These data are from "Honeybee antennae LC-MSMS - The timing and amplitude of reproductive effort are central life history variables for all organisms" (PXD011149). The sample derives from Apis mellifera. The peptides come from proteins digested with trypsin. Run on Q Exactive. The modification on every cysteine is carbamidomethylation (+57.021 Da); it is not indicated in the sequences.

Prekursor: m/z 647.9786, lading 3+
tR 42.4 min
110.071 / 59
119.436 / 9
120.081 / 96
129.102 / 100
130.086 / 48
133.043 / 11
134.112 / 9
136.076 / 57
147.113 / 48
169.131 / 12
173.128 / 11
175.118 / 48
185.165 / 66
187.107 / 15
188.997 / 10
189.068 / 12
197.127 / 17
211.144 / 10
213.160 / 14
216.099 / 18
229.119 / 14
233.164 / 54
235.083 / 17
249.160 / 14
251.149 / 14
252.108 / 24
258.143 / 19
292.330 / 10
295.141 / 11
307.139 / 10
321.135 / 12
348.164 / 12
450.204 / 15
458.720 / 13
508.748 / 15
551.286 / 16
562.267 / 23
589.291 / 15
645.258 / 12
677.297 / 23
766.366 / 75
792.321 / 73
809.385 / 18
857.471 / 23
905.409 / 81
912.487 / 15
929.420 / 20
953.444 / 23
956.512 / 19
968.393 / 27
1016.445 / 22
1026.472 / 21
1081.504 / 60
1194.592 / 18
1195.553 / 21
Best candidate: NHLHSVNNPYSQFQEK, probability 90%
PTMs: none
Chemical formula: C85H124N26O27
Calculated monoisotopic mass: 1940.9129 Da
Matched intensity: 45%
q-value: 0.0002
Protein match: Sterol carrier protein 2 (408904, A0A7M7H2V0)
Organism: Apis mellifera
Observed mass: 1940.914 Da
Order taken from the database: N1-H2, L3-S5, V6-N8, S11-Q12, F13-E15
Ions assigned:
* 110.071 = immonium H
* 120.081 = immonium F
* 129.102 = y1-H2O
* 130.086 = y1-NH3
* 136.076 = immonium Y
* 147.113 = y1
* 235.083 = b2-NH3
* 252.108 = b2
* 258.143 = y2-H2O
* 295.141 = b5 2+
* 348.164 = b3-NH3
* 450.204 = b8-NH3 2+
* 458.720 = b8 2+
* 551.286 = y4
* 562.267 = y9-NH3 2+
* 589.291 = b5
* 766.366 = y6
* 929.420 = y7
* 1026.472 = y8